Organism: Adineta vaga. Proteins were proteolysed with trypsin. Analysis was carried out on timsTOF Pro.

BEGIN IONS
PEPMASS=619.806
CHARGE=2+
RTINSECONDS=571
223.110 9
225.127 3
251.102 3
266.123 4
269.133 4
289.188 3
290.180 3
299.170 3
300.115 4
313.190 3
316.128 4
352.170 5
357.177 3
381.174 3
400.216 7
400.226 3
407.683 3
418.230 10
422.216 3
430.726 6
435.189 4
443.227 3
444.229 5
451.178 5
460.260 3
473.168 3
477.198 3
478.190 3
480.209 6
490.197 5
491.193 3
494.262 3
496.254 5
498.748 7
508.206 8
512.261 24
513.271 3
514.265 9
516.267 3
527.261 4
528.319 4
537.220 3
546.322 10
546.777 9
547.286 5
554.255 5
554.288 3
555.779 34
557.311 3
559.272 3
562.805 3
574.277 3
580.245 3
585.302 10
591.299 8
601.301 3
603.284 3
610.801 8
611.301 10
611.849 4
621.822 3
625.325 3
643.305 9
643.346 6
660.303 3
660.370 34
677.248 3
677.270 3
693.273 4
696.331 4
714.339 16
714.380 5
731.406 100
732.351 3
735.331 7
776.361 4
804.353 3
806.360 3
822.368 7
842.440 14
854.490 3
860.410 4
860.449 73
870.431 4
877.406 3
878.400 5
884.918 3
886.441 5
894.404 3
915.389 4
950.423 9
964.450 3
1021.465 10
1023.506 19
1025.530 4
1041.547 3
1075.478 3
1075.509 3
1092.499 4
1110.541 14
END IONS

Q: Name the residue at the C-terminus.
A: Lysine, i.e. K.

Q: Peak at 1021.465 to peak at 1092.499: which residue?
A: Peak-to-peak difference 71.034; matches alanine (A), residue mass 71.037.

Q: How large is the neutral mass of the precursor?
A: Subtract 1.00728 from the m/z and multiply the result by 2: 1237.597 Da.

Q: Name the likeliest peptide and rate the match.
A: GASYEANKEAAK (99%)

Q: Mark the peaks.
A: 289.188: y3, 418.230: y4, 546.322: y5, 660.370: y6, 731.406: y7, 860.449: y8, 430.726: y8^2, 1023.506: y9, 512.261: y9^2, 1110.541: y10, 555.779: y10^2, 591.299: y11^2, 508.206: b5, 950.423: b9, 1021.465: b10, 1092.499: b11, 400.216: y4-H2O, 528.319: y5-H2O, 643.346: y6-NH3, 714.380: y7-NH3, 842.440: y8-H2O, 422.216: y8-NH3^2, 546.777: y10-H2O^2, 490.197: b5-H2O, 804.353: b8-NH3, 1075.478: b11-NH3, 480.209: a5, 610.801: precursor-H2O^2, 611.301: precursor-NH3^2, 223.110: internal-SY-CO, 251.102: internal-SY, 443.227: internal-EANK

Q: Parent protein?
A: Uncharacterized protein (EDS130_LOCUS563, A0A813WNB6, Adineta ricciae), residues 21 to 32; number of other genes with the same peptide: 7.

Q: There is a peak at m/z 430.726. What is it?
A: The peak at m/z 430.726 is the ion y8^2, which here means the last 8 residues (EANKEAAK), charge 2+.

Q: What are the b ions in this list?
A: b5, b9, b10 and b11.